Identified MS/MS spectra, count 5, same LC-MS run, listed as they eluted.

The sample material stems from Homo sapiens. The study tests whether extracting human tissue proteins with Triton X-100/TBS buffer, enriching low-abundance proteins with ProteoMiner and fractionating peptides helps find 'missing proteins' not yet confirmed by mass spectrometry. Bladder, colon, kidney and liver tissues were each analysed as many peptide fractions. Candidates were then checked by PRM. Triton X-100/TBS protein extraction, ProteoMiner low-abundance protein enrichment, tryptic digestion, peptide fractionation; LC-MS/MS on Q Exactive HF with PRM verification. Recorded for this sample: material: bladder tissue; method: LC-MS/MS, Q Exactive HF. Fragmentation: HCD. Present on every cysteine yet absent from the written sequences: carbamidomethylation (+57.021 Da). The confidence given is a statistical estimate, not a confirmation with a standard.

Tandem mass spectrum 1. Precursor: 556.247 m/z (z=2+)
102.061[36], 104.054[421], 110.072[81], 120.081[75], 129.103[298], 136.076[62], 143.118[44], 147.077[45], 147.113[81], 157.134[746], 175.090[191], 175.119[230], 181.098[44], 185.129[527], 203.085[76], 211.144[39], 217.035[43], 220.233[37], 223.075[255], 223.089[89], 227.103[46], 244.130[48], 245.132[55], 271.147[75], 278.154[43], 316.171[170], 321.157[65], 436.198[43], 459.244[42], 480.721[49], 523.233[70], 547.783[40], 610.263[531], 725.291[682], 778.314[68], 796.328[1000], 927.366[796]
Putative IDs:
- ALMADSSCTR - 0.99
Theoretical neutral mass: 1110.4798 Da | Order taken from the database: A1-L2, C8-T9
Peak assignments:
* 175.119 = y1
* 436.198 = y3
* 523.233 = y4
* 610.263 = y5
* 725.291 = y6
* 796.328 = y7
* 927.366 = y8
* 185.129 = b2
* 316.171 = b3
* 778.314 = y7-18
* 157.134 = a2
* 175.090 = internal MA-28
* 203.085 = internal MA
* 245.132 = internal LM
* 104.054 = M immonium

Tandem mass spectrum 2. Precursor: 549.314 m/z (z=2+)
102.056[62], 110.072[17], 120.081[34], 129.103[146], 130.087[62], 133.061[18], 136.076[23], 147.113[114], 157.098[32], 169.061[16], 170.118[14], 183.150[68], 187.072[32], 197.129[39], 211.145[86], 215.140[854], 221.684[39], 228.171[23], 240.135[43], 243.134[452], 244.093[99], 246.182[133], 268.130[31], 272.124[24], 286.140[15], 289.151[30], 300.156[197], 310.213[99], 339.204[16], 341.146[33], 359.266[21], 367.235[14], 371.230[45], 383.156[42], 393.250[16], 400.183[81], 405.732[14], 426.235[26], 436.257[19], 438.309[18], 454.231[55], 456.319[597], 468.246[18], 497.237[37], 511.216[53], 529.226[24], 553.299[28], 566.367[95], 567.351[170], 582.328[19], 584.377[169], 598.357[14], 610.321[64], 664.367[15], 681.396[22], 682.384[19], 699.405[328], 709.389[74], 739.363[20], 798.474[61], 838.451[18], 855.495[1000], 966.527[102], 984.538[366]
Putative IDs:
- IEGVDQPIVK - 0.99
Theoretical neutral mass: 1096.6128 Da | Source protein: 116 kDa U5 small nuclear ribonucleoprotein component (EFTUD2, Q15029) | Order taken from the database: none
Peak assignments:
* 147.113 = y1
* 246.182 = y2
* 359.266 = y3
* 456.319 = y4
* 584.377 = y5
* 699.405 = y6
* 798.474 = y7
* 855.495 = y8
* 984.538 = y9
* 243.134 = b2
* 300.156 = b3
* 739.363 = b7
* 129.103 = y1-18
* 130.087 = y1-17
* 228.171 = y2-18
* 438.309 = y4-18
* 567.351 = y5-17
* 681.396 = y6-18
* 682.384 = y6-17
* 966.527 = y9-18
* 215.140 = a2
* 157.098 = internal GV
* 169.061 = internal EG-18
* 183.150 = internal PI-28
* 187.072 = internal EG
* 211.145 = internal PI
* 244.093 = internal DQ
* 268.130 = internal EGV-18
* 272.124 = internal GVD
* 286.140 = internal EGV
* 310.213 = internal PIV
* 339.204 = internal QPI
* 341.146 = internal DQP
* 400.183 = internal GVDQ
* 454.231 = internal DQPI
* 102.056 = E immonium

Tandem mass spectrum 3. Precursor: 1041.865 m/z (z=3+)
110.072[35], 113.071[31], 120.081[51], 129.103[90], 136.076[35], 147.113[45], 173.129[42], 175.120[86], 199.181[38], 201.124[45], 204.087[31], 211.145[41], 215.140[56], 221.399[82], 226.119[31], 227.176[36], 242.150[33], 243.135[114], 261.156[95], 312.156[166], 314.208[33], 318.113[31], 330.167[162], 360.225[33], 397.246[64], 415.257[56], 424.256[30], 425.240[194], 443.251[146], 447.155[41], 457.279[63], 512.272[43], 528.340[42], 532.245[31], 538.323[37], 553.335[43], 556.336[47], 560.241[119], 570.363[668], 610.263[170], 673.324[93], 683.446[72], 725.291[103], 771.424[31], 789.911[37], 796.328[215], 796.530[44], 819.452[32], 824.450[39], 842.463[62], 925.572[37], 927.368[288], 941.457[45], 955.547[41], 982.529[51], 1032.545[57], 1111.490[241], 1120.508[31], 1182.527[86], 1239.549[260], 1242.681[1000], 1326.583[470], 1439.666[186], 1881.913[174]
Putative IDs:
- ARFRPSLEERLESIISGAALMADSSCTR - 0.90
Theoretical neutral mass: 3122.5601 Da | Source protein: Catenin alpha-2 (CTNNA2, P26232) | Order taken from the database: A1-R10, L11-I14, A19-L20, S24-T27
Peak assignments:
* 175.120 = y1
* 610.263 = y5
* 725.291 = y6
* 796.328 = y7
* 927.368 = y8
* 1111.490 = y10
* 1182.527 = y11
* 1239.549 = y12
* 1326.583 = y13
* 1439.666 = y14
* 1881.913 = y18
* 941.457 = y18^2+
* 1242.681 = b10
* 173.129 = internal SL-28
* 199.181 = internal II-28
* 201.124 = internal SL
* 215.140 = internal LE-28
* 227.176 = internal II
* 243.135 = internal LE
* 312.156 = internal SLE-18
* 314.208 = internal SII
* 318.113 = internal MAD
* 330.167 = internal SLE
* 443.251 = internal LESI
* 120.081 = F immonium

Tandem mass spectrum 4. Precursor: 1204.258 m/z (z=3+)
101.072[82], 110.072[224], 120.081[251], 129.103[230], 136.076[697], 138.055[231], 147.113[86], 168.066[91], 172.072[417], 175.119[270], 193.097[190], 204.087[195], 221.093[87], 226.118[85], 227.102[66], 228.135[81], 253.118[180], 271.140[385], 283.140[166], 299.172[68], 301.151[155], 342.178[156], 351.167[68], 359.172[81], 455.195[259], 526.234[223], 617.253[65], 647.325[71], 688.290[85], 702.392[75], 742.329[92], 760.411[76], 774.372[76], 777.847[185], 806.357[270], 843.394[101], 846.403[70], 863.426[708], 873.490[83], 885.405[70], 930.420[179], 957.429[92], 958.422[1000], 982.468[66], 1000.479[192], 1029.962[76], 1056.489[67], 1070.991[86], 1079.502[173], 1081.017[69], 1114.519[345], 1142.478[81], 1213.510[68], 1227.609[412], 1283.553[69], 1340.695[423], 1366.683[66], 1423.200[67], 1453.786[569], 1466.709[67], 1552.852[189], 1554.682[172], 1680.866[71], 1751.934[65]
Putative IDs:
- GNVAGDSKNDPPMEAAGFTAQVIILNHPGQISAGYA - 0.99
Theoretical neutral mass: 3609.7522 Da | Order taken from the database: G1-N2, G5-N9, P11-M13, E14-A15, F18-T19, A20-Q21, G29-G34, Y35-A36
Peak assignments:
* 253.118 = y2
* 863.426 = y9
* 1000.479 = y10
* 1114.519 = y11
* 1227.609 = y12
* 1340.695 = y13
* 1453.786 = y14
* 1552.852 = y15
* 1751.934 = y17
* 172.072 = b2
* 271.140 = b3
* 342.178 = b4
* 843.394 = b9
* 958.422 = b10
* 1283.553 = b13
* 742.329 = b15^2+
* 1554.682 = b16
* 777.847 = b16^2+
* 806.357 = b17^2+
* 930.420 = b19^2+
* 1029.962 = b21^2+
* 1079.502 = b22^2+
* 1423.200 = b28^2+
* 846.403 = y9-17
* 982.468 = y10-18
* 957.429 = b20-17^2+
* 1070.991 = b22-17^2+
* 193.097 = internal GY-28
* 221.093 = internal GY
* 228.135 = internal QV
* 283.140 = internal PGQ
* 299.172 = internal AQV
* 301.151 = internal TAQ
* 455.195 = internal PPME
* 526.234 = internal PPMEA
* 101.072 = Q immonium
* 110.072 = H immonium
* 120.081 = F immonium
* 136.076 = Y immonium

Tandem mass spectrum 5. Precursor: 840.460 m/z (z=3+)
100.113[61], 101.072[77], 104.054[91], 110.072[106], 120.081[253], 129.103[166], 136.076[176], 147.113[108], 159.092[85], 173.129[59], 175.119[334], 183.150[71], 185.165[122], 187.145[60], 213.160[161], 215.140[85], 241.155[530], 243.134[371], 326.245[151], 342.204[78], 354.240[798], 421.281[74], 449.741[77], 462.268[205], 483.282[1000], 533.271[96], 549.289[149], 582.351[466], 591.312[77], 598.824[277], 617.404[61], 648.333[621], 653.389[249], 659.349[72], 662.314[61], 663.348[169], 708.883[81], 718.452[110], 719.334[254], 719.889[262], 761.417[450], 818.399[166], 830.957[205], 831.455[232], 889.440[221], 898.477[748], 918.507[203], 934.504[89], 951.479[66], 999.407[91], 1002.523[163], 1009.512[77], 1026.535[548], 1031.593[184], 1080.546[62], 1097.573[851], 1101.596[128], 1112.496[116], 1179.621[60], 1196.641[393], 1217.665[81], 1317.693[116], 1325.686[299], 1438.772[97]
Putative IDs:
- (+42.01)-VQGRETRLVLEVAQHLGESTVR - 0.99
Theoretical neutral mass: 2518.3616 Da | Source protein: ATP synthase F(1) complex subunit beta, mitochondrial (ATP5F1B, P06576) | Order taken from the database: V1-V9, S19-V21
Peak assignments:
* 175.119 = y1
* 462.268 = y4
* 591.312 = y5
* 648.333 = y6
* 761.417 = y7
* 898.477 = y8
* 449.741 = y8^2+
* 1026.535 = y9
* 1097.573 = y10
* 549.289 = y10^2+
* 1196.641 = y11
* 598.824 = y11^2+
* 1325.686 = y12
* 663.348 = y12^2+
* 1438.772 = y13
* 719.889 = y13^2+
* 1009.512 = y9-17
* 1080.546 = y10-17
* 1179.621 = y11-17
* 185.165 = internal LV-28
* 213.160 = internal LV
* 215.140 = internal LE-28
* 243.134 = internal LE
* 326.245 = internal LVL
* 342.204 = internal VLE
* 101.072 = Q immonium
* 110.072 = H immonium